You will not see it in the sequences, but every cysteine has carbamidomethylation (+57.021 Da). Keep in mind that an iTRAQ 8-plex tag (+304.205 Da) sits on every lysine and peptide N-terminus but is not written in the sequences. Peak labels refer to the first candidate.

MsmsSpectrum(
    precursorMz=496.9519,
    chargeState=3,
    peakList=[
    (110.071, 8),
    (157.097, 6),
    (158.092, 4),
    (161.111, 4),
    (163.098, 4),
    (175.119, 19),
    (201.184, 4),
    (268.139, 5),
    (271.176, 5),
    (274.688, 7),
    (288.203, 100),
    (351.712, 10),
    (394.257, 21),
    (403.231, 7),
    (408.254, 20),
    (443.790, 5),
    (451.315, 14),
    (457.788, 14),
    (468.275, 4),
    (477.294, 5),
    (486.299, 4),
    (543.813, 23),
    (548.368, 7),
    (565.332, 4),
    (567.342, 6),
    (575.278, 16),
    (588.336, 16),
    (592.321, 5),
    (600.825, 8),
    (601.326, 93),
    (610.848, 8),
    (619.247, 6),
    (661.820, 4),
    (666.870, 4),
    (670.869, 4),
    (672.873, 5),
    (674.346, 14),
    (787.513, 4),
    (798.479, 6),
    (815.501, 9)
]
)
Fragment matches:
* 157.097 = int. VG
* 158.092 = y1-NH3
* 175.119 = y1
* 271.176 = y2-NH3
* 288.203 = y2
* 351.712 = b4 2+
* 403.231 = y3
* 408.254 = b5 2+
* 457.788 = b6 2+
* 477.294 = b7-H2O 2+
* 486.299 = b7 2+
* 543.813 = b8 2+
* 575.278 = y5
* 588.336 = b3-NH3
* 592.321 = b9-H2O 2+
* 601.326 = b9 2+
* 674.346 = y6
* 787.513 = a5
* 798.479 = b5-NH3
* 815.501 = b5
Interpretation: RSGPIVGDDLR (prob. 0.99)
Theoretical neutral mass: 1487.8363 Da
Precursor error: -1.6 ppm
Share of listed intensity explained: 74%
Cleavages seen: 7 of 10
Source protein: Molecular chaperone DnaJ (PTTT1_LOCUS7424, A0A8J9S3G5)
Protein positions: 188-198

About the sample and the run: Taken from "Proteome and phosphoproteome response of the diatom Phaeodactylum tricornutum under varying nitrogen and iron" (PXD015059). Species of origin: Phaeodactylum tricornutum. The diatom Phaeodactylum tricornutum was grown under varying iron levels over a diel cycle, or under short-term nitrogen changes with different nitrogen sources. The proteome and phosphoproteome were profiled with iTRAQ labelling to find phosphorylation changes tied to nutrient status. Experimental condition: material: cells. Proteins were digested with trypsin. Spectrometer: LTQ Orbitrap Velos.